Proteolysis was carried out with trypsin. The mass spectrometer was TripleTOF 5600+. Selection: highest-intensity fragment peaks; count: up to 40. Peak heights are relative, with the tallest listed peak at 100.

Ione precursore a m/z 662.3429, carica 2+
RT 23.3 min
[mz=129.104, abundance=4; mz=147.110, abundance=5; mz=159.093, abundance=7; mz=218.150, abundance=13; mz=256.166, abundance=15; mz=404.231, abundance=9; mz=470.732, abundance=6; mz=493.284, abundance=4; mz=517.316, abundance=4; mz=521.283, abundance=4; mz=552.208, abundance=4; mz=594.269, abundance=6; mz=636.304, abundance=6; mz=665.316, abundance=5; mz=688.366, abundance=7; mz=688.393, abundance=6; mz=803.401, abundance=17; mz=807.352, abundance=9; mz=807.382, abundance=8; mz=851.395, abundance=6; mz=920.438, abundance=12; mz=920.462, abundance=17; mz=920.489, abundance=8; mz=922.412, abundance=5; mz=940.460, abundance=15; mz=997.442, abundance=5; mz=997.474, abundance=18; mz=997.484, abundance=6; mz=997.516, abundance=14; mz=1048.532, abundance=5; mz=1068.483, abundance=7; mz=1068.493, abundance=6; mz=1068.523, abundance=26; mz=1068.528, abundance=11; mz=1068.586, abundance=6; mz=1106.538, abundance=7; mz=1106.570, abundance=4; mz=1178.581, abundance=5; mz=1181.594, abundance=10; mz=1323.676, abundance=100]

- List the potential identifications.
  AAIAGHDGNLWAK
Est. probability: 99%

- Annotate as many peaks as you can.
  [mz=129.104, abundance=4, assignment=y1-H2O; mz=147.110, abundance=5, assignment=y1; mz=159.093, abundance=7, assignment=imm W; mz=218.150, abundance=13, assignment=y2; mz=256.166, abundance=15, assignment=b3; mz=404.231, abundance=9, assignment=y3; mz=470.732, abundance=6, assignment=y8^2; mz=493.284, abundance=4, assignment=a6; mz=517.316, abundance=4, assignment=y4; mz=521.283, abundance=4, assignment=b6; mz=552.208, abundance=4, assignment=n/a; mz=594.269, abundance=6, assignment=n/a; mz=636.304, abundance=6, assignment=b7; mz=665.316, abundance=5, assignment=n/a; mz=688.366, abundance=7, assignment=y6; mz=688.393, abundance=6, assignment=n/a; mz=803.401, abundance=17, assignment=y7; mz=807.352, abundance=9, assignment=n/a; mz=807.382, abundance=8, assignment=b9; mz=851.395, abundance=6, assignment=n/a; mz=920.438, abundance=12, assignment=n/a; mz=920.462, abundance=17, assignment=b10; mz=920.489, abundance=8, assignment=n/a; mz=922.412, abundance=5, assignment=n/a; mz=940.460, abundance=15, assignment=y8; mz=997.442, abundance=5, assignment=n/a; mz=997.474, abundance=18, assignment=n/a; mz=997.484, abundance=6, assignment=y9; mz=997.516, abundance=14, assignment=n/a; mz=1048.532, abundance=5, assignment=n/a; mz=1068.483, abundance=7, assignment=n/a; mz=1068.493, abundance=6, assignment=n/a; mz=1068.523, abundance=26, assignment=y10; mz=1068.528, abundance=11, assignment=n/a; mz=1068.586, abundance=6, assignment=n/a; mz=1106.538, abundance=7, assignment=b11; mz=1106.570, abundance=4, assignment=n/a; mz=1178.581, abundance=5, assignment=n/a; mz=1181.594, abundance=10, assignment=y11; mz=1323.676, abundance=100, assignment=parent]

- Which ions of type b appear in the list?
  b3, b6, b7, b9, b10 and b11.

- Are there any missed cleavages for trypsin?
  Count: 0.

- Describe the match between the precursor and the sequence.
  Expected m/z 662.3438; deviation -1.4 ppm.